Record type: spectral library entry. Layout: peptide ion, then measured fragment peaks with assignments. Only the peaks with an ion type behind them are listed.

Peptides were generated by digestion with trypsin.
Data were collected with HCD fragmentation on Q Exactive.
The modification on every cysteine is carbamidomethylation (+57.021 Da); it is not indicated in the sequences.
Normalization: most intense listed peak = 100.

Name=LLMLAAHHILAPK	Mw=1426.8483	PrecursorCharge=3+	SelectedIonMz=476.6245
mz	Rel. Int.	ion
104.053	24	imm(M)
110.071	35	imm(H)
129.102	41	y1-H2O
130.086	14	y1-NH3
147.113	32	y1
157.133	14	int. LA-CO
185.128	11	int. LA
199.180	100	a2
217.137	51	int. LM-CO
226.155	21	y2-H2O
227.175	37	b2
244.165	85	y2
245.132	24	int. LM
315.202	22	y3
316.168	11	int. MLA
408.247	14	y7 2+
435.271	11	int. HILA
479.285	19	y9 2+
535.827	14	y10 2+
601.350	14	y11 2+
678.430	14	y6
815.486	9	y7
957.561	9	y9
ID confidence: secure, 99%